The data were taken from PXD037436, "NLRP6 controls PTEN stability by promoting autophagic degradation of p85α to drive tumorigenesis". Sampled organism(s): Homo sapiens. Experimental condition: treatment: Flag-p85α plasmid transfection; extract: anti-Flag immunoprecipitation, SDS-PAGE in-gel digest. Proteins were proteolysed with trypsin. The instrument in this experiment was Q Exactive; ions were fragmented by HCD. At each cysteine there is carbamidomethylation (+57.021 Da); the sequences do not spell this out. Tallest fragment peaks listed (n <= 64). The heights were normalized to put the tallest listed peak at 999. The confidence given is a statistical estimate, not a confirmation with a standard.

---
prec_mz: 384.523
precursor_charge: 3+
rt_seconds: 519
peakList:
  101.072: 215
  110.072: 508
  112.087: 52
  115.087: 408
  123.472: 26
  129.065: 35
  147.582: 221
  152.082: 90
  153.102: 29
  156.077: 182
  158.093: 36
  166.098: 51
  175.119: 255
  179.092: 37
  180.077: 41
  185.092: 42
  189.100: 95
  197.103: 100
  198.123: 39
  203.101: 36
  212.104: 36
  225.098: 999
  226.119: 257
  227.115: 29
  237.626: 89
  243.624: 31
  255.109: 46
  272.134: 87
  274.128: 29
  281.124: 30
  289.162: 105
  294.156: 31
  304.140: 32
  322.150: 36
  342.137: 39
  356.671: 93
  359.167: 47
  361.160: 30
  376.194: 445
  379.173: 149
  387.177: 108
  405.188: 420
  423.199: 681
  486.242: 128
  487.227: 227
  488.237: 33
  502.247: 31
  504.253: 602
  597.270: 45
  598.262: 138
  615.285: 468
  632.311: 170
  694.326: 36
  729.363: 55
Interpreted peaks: 175.119 y1 | 289.162 y2 | 376.194 y3 | 504.253 y4 | 632.311 y5 | 729.363 y6 | 225.098 b2 | 322.150 b3 | 423.199 b4 | 212.104 b4 2+ | 158.093 y1-NH3 | 272.134 y2-NH3 | 359.167 y3-NH3 | 486.242 y4-H2O | 487.227 y4-NH3 | 243.624 y4-H2O 2+ | 615.285 y5-NH3 | 356.671 y6-NH3 2+ | 304.140 b3-H2O | 405.188 b4-H2O | 203.101 b4-H2O 2+ | 502.247 b5-H2O | 197.103 a2 | 294.156 a3 | 185.092 int(SP) | 198.123 int(PQ-CO) | 226.119 int(PQ) | 101.072 imm(Q) | 110.072 imm(H) | 112.087 imm(R-NH3)
Candidates, best first:
1. HSPTPQQSNR, probability 99%
Molecular formula: C46H74N18O17; Monoisotopic mass: 1150.5479 Da; Bonds covered: 8 of 9; Protein match: Serine/arginine repetitive matrix protein 1 (SRRM1, Q8IYB3); Organism: Homo sapiens; Order not fixed by the main ion series: H1-S2